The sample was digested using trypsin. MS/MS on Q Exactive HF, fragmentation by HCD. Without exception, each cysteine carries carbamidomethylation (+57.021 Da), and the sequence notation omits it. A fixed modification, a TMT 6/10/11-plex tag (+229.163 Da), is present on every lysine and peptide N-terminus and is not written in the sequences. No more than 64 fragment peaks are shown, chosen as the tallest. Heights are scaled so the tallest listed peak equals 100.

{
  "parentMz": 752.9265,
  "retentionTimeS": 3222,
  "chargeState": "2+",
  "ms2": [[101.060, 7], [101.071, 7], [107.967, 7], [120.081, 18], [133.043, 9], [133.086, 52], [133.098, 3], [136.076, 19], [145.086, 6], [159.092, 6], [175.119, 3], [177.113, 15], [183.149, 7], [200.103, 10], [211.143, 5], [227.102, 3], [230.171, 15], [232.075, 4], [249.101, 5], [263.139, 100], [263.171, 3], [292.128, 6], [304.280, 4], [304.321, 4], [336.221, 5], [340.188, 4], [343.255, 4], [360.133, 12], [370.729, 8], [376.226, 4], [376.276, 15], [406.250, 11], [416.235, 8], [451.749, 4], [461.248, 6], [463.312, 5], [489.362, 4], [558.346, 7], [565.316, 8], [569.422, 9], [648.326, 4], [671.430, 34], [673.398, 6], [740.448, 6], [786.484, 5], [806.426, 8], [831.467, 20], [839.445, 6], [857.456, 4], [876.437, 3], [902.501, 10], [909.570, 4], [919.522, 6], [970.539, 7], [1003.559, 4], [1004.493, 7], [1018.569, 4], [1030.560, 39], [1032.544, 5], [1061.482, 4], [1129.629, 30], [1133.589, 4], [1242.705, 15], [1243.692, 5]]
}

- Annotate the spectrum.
  263.139 -> y2, 376.226 -> y3, 343.255 -> b1, 558.346 -> b3, 671.430 -> b4, 831.467 -> b5, 902.501 -> b6, 1030.560 -> b7, 1129.629 -> b8, 1242.705 -> b9, 183.149 -> internal IP-CO, 200.103 -> internal AQ, 211.143 -> internal IP, 232.075 -> internal CA, 360.133 -> internal CAQ, 101.071 -> imm Q, 120.081 -> imm F, 133.043 -> imm C(cam), 230.171 -> whole tag

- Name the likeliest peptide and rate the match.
    LNTICAQVIPF (confident)

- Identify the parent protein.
  TLE family member 1, transcriptional corepressor (Tle1, A0A8I6AT29), residues 85 to 95.